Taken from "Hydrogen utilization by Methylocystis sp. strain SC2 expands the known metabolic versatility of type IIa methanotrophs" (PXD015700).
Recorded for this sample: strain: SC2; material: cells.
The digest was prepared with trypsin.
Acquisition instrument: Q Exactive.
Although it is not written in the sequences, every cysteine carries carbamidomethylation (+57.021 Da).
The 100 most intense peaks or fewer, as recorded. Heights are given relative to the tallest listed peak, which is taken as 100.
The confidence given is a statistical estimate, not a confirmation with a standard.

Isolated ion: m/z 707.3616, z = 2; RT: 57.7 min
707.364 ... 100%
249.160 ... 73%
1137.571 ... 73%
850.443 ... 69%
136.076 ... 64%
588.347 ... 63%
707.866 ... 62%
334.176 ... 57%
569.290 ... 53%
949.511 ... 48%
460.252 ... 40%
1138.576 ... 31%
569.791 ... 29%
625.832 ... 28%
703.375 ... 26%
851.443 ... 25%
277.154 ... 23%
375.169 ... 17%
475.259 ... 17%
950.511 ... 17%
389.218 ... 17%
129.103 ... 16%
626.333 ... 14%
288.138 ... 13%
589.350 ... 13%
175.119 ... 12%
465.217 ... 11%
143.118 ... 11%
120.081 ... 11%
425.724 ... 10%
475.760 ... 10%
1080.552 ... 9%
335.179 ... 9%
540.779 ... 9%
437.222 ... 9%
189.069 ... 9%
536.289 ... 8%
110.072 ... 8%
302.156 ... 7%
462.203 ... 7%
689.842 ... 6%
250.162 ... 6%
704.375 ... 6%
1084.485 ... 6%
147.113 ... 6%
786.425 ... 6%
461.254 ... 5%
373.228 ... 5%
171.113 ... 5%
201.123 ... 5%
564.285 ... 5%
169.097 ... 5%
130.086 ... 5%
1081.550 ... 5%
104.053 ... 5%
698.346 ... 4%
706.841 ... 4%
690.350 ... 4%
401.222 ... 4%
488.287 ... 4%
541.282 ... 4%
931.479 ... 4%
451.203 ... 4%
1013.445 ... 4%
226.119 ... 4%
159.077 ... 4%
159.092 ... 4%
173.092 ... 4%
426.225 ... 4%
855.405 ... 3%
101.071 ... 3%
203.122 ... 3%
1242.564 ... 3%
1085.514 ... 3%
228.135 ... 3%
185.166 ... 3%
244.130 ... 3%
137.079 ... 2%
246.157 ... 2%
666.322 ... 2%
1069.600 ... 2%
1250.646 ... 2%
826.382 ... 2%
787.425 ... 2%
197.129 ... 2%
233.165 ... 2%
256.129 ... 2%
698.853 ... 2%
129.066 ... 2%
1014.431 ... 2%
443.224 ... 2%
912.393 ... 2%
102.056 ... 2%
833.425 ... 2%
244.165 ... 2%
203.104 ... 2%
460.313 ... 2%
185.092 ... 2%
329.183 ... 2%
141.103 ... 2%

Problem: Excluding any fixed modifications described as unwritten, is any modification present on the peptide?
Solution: No modifications to list.

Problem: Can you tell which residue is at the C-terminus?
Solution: Arginine [R].

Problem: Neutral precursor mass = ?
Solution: Evaluating 2 × (m/z − 1.00728) gives 1412.709 Da.

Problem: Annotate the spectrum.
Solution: immonium M = 104.053, immonium F = 120.081, immonium Y = 136.076, immonium Y isotope = 137.079, int(LG-CO) = 143.118, int(LG) = 171.113, y1 = 175.119, int(PS) = 185.092, int(GM) = 189.069, int(DK) = 244.130, a2 = 249.160, a2 isotope = 250.162, b2 = 277.154, int(GMV) = 288.138, int(LGM) = 302.156, b3 = 334.176, b3 isotope = 335.179, int(LGMV) = 401.222, y7^2 = 425.724, y7^2 isotope = 426.225, a4 = 437.222, y4-NH3 = 443.224, y4 = 460.252, y4 isotope = 461.254, b4 = 465.217, y8^2 = 475.259, y8^2 isotope = 475.760, a5 = 536.289, y9^2 = 540.779, y9^2 isotope = 541.282, b5 = 564.285, y10^2 = 569.290, y10^2 isotope = 569.791, y5 = 588.347, y5 isotope = 589.350, y11^2 = 625.832, y11^2 isotope = 626.333, y6 = 703.375, y6 isotope = 704.375, p^2 = 707.364, p^2 isotope = 707.866, b7 = 826.382, y7 = 850.443, y7 isotope = 851.443, y8 = 949.511, y8 isotope = 950.511, y9 = 1080.552, y9 isotope = 1081.550, y10 = 1137.571, y10 isotope = 1138.576, y11 = 1250.646

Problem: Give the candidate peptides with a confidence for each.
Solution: YLGMVFDKPSTR, probability 0.99

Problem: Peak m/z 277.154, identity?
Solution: It is b2 at m/z 277.154: the first 2 residues (YL), charge 1+.

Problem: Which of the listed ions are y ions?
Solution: y1, y4, y5, y6, y7, y8, y9, y10 and y11.

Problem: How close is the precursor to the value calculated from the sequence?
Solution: -2.5 ppm, based on a calculated m/z of 707.3634.